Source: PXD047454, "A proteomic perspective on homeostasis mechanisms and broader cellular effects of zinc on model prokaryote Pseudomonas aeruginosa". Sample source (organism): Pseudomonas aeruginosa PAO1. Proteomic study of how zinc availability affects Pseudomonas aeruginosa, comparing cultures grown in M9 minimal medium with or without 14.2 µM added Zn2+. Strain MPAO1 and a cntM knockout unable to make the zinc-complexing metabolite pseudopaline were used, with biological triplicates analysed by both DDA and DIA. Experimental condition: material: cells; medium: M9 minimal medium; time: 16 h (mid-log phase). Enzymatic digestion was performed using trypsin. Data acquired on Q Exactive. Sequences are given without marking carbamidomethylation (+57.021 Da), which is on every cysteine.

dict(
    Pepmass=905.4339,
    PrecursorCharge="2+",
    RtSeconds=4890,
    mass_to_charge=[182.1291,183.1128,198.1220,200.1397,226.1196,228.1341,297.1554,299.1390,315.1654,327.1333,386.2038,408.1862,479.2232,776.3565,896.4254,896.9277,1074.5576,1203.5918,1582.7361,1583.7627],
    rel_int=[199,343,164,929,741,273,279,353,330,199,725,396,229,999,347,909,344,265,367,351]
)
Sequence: QVSYEEAVKPAEAPQAA, carrying a sodium ion in place of a proton (+21.982 Da) at an undetermined site
Chance of being right: 0.40
Precursor neutral mass: 1808.853 Da
Interpreted peaks: y_4 386.2038, y_8 776.3565, y_11 1074.5576, y_12 1203.5918, y_15 1582.7361, b_2 228.1341, b_3 315.1654, b_3-H2O 297.1554, a_2 200.1397, parent-H2O^2 896.4254, parent-NH3^2 896.9277, internal PQ-CO 198.1220, internal PQ 226.1196